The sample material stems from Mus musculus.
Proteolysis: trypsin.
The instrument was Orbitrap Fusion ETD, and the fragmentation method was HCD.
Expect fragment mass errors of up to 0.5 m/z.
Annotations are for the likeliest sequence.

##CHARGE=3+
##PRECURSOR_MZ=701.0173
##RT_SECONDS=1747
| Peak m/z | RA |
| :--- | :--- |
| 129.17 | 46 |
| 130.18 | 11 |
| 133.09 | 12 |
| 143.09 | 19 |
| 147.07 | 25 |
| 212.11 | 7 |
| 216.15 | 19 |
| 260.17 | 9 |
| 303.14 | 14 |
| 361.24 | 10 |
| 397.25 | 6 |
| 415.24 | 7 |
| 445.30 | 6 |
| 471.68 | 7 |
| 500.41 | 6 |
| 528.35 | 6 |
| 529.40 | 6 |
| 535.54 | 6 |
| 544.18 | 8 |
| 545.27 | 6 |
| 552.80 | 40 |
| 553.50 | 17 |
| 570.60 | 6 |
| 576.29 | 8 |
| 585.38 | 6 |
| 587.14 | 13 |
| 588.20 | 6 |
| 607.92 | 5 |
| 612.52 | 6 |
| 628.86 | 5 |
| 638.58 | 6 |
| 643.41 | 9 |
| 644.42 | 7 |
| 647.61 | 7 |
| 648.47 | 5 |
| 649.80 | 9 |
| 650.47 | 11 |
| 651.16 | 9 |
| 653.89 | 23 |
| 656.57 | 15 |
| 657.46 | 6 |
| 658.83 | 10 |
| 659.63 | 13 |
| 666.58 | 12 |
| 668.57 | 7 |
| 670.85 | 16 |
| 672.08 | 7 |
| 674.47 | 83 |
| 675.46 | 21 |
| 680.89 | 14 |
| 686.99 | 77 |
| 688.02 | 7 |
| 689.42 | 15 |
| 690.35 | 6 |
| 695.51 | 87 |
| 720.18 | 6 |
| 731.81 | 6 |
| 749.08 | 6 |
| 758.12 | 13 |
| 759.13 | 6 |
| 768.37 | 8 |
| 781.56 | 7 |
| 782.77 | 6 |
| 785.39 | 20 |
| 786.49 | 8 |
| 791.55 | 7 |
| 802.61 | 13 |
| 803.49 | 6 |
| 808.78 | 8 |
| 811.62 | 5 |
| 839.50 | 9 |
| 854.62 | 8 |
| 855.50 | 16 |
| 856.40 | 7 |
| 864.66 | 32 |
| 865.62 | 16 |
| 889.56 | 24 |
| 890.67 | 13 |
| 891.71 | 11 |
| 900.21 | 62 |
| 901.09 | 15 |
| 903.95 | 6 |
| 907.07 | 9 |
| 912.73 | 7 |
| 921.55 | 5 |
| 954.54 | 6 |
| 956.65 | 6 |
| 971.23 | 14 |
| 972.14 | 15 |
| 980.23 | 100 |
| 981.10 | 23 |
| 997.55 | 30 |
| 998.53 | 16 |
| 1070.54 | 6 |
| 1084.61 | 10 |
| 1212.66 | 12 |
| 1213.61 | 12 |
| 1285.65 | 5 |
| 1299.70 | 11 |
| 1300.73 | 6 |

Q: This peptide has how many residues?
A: Peptide length = 19 residues.

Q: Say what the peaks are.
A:
- y1-H2O, 129.17
- b1, 143.09
- y1, 147.07
- y2, 260.17
- b2, 303.14
- y3, 361.24
- y8++, 445.30
- y10++, 552.80
- b12++, 650.47
- y18+++, 653.89
- y12++, 658.83
- y6, 674.47
- y6 isotope, 675.46
- y14++, 758.12
- b7-NH3, 768.37
- b7, 785.39
- b7 isotope, 786.49
- y7, 802.61
- y7 isotope, 803.49
- y16-H2O++, 855.50
- y16++, 864.66
- y8, 889.56
- y8 isotope, 890.67
- y17++, 900.21
- b17++, 921.55
- y18++, 980.23
- b9, 997.55
- b9 isotope, 998.53
- b10, 1084.61
- b11, 1212.66
- b11 isotope, 1213.61
- b12 or y12-NH3, 1299.70

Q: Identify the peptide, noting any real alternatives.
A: [Carbamyl]-VC[Carbamidomethyl]AGRPTPDSQSKPSETLK - good, 85%

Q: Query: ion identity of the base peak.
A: It is y18++ at m/z 980.23: the last 18 residues (CAGRPTPDSQSKPSETLK), charge 2+.

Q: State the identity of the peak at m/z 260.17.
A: That's y2 at m/z 260.17, in other words the last 2 residues (LK), charge 1+.

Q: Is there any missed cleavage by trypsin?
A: None were missed.